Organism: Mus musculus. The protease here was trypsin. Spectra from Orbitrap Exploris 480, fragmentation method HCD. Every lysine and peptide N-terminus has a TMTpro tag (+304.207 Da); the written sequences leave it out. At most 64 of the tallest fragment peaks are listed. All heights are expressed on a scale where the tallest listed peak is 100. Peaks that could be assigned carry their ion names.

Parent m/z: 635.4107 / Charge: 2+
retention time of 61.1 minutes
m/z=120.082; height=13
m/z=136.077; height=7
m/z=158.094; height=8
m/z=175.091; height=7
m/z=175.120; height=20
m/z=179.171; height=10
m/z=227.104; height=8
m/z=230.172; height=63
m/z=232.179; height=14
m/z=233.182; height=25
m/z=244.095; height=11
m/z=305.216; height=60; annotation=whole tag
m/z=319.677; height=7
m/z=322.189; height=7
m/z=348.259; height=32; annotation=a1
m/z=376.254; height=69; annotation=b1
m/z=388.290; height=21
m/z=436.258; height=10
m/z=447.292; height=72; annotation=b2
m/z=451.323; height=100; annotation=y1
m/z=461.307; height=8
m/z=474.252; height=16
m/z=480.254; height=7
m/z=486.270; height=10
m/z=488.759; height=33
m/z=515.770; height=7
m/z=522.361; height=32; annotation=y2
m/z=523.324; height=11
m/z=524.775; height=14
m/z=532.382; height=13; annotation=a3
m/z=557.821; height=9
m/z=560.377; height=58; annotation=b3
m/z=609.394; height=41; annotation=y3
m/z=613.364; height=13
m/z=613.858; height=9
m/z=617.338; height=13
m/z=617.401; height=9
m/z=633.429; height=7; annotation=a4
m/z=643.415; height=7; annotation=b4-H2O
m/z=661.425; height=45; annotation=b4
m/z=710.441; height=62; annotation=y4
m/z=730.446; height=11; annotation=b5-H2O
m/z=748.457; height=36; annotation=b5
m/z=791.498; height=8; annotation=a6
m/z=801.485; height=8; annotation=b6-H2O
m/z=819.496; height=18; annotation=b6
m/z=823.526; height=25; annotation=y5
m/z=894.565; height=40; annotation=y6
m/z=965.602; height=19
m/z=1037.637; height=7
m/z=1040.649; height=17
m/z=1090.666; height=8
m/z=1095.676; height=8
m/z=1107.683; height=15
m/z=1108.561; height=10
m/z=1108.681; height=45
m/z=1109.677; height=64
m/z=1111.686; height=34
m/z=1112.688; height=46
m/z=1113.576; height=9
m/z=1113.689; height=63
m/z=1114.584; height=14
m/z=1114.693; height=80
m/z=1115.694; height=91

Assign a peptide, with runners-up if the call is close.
{"AALTSAK": "99%"}

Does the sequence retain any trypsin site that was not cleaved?
It has none.